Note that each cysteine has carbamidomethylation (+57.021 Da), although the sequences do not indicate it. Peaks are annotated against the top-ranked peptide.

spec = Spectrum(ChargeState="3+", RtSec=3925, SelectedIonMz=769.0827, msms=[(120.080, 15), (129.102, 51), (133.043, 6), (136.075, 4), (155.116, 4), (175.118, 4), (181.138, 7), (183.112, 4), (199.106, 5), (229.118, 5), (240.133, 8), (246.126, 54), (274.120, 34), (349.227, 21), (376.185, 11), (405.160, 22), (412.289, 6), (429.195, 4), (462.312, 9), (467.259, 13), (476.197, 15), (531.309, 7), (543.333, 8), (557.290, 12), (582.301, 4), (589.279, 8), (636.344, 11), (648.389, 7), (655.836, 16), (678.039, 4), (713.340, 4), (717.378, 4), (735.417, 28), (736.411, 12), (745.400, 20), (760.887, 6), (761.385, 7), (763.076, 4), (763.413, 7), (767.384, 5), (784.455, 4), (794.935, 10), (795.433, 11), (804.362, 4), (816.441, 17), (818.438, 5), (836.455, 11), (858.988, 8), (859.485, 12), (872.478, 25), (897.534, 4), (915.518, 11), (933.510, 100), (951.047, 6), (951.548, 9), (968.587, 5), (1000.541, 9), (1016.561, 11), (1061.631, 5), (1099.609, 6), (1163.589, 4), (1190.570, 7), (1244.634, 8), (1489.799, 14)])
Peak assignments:
ion	m/z
y1	175.118
y5	636.344
y6	735.417
y7	836.455
y8	933.510
y8++	467.259
y9++	531.309
y13	1489.799
y13++	745.400
y14++	794.935
y15++	858.988
y16++	915.518
y17++	951.047
y18++	1016.561
y18+++	678.039
b2	274.120
b3	405.160
b4	476.197
b5	589.279
b6	717.378
b7	816.441
b11	1244.634
y7-H2O	818.438
a1	133.043
a2	246.126
p-H2O+++	763.076
p-NH3+++	763.413
int. PT	199.106
int. ALKV	412.289
int. PTTE	429.195
int. PTTEK	557.290
imm F	120.080
y14++ 13C	795.433
y15++ 13C	859.485
y17++ 13C	951.548
Shortlist:
1) CLMALKVPTTEKPTVTVNFR 99%
Modified residues: only the fixed ones; Theoretical neutral mass: 2304.2334 Da; Matched intensity: 66%; Organism: Homo sapiens

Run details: The material is from Homo sapiens. The digest was prepared with trypsin. Frag. method: HCD.